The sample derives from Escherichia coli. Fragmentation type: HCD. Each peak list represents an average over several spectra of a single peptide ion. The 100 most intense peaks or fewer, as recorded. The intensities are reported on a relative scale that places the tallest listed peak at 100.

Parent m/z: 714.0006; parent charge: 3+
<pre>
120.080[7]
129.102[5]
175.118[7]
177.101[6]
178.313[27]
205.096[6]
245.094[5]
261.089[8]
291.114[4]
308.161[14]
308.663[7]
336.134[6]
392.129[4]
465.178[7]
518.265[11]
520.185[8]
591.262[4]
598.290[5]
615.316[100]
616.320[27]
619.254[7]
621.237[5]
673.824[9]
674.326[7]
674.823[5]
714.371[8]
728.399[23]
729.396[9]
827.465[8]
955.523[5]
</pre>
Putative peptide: GFMEVETPM[+15.9949]M[+15.9949]QVIPGGASAR - 0.98
PTMs: oxidation on M9 and oxidation on M10
Chemical formula: C90H146N24O30S3
Explained intensity: 85%
Protein's organism: Escherichia coli
Residues the ladder does not order: G1-F2, V5-T7, P8-M10, G15-A19
Annotated peaks:
  615.316 y7
  616.320 y7 M+1
  728.399 y8
  308.161 y7^2
  518.265 y6
  673.824 y13^2
  729.396 y8 M+1
  827.465 y9
  261.089 internal-ME
  520.185 internal-PM[+15.9949]M[+15.9949]Q
  619.254 internal-PM[+15.9949]M[+15.9949]QV
  120.080 immonium F
  465.178 b4
  175.118 y1
  674.326 y13^2 M+1
  308.663 y7^2 M+1
  205.096 b2
  336.134 b3
  177.101 a2
  955.523 y10
  674.823 y13^2 M+2
  245.094 internal-PM[+15.9949]
  598.290 y7-NH3
  392.129 internal-PM[+15.9949]M[+15.9949]